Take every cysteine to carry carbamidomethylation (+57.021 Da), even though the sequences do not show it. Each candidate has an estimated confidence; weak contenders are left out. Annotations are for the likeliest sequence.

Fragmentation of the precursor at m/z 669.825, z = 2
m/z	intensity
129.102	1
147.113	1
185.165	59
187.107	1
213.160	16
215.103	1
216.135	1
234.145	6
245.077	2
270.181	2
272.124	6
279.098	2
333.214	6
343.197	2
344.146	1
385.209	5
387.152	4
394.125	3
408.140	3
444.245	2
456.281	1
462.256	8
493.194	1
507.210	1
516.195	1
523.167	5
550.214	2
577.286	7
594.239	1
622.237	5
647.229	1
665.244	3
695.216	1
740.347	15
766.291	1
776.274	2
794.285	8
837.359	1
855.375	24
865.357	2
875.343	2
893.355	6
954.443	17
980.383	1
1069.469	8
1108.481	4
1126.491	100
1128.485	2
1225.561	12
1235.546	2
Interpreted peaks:
- y1-H2O, 129.102
- y1, 147.113
- a2, 185.165
- int(VS), 187.107
- b2, 213.160
- int(DV), 215.103
- y2-H2O, 216.135
- y2, 234.145
- int(DE), 245.077
- b3, 270.181
- int(VGD), 272.124
- int(DY), 279.098
- y3, 333.214
- int(DEV), 344.146
- b4, 385.209
- int(GDVD), 387.152
- int(DYD), 394.125
- int(YDE), 408.140
- y4-H2O, 444.245
- y4, 462.256
- int(DVDY), 493.194
- int(YDEV), 507.210
- int(DYDE), 523.167
- y5, 577.286
- y6, 740.347
- y7-H2O, 837.359
- y7, 855.375
- y8, 954.443
- y9, 1069.469
- y10-H2O, 1108.481
- y10, 1126.491
- y11, 1225.561
Ranking:
1) LVGDVDYDEVSK (99%)
Modifications: none
Chemical formula: C58H91N13O23
Monoisotopic mass: 1337.6351 Da
Intensity explained: 88%
Bonds covered: 11 of 11
Source protein: methenyltetrahydrofolate cyclohydrolase (LOC113503426, A0A7E5WKH7)
Observed mass: 1337.635 Da
Order taken from the database: none

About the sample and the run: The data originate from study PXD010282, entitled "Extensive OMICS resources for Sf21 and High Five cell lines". Species in the dataset: Spodoptera frugiperda and Trichoplusia ni. Sample conditions: strain: High Five; material: cells; extract: tryptic peptides, high pH reversed-phase prefractionated; method: MaxQuant Andromeda peak list, HCD FTMS. Digest: trypsin. Fragment peaks have been charge-reduced to 1+ wherever their charge could be determined.